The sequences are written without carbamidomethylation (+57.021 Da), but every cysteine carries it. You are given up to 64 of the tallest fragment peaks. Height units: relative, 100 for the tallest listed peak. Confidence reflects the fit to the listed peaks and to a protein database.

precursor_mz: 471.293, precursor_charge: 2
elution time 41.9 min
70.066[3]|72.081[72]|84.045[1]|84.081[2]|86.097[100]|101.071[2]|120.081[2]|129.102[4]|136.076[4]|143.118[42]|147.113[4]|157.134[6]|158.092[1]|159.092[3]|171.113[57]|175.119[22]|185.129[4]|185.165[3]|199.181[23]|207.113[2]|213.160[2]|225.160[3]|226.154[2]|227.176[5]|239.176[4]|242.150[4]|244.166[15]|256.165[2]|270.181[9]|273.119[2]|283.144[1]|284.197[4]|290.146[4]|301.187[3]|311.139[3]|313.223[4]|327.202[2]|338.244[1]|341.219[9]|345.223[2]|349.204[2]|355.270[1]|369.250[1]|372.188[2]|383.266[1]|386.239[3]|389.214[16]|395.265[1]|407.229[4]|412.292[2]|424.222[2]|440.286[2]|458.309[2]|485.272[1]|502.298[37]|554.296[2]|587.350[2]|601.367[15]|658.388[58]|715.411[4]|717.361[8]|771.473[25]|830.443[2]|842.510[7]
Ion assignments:
y1 +R: 175.119
y2 +D: 290.146
y3 +V: 389.214
y4 +L: 502.298
y5 +V: 601.367
y5++: 301.187
y6 +G: 658.388
y7 +L: 771.473
y7++: 386.239
y8 +A: 842.510
b2 +VA: 171.113
b3 +L: 284.197
b4 +G: 341.219
b5 +V: 440.286
y1-NH3: 158.092
y2-NH3: 273.119
y3-NH3: 372.188
y4-NH3: 485.272
a2: 143.118
a4: 313.223
a5: 412.292
AL-CO internal: 157.134
AL internal: 185.129
VL-CO internal: 185.165
VL internal: 213.160
ALG internal: 242.150
LGV internal: 270.181
GVLV internal: 369.250
LGVL internal: 383.266
immonium V: 72.081
immonium L/I: 86.097
ID: VALGVLVDR, probability 99%
Mods: none; Formula: C42H76N12O12; Calculated monoisotopic mass: 940.5706 Da; Bonds covered: 8 of 8; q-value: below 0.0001; From protein: Bifunctional pyr operon transcriptional regulator/uracil phosphoribosyltransferase PyrR (pyrR, Q0K7N1); Location: 121-129; Precursor neutral mass: 940.571 Da
Apparently also in the isolation window: IIYFYPK (2+), giving y1 147.113, b2 227.176, y2 244.166, y3 407.229, y4 554.296, y5 717.361, y6 830.443

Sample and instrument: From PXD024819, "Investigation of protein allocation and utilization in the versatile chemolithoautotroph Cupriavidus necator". The material is from Cupriavidus necator H16. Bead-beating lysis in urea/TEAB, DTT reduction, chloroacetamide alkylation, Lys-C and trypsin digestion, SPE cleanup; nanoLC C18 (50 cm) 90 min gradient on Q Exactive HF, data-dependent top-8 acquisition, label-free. The digest was prepared with trypsin. Instrument: Q Exactive HF, HCD.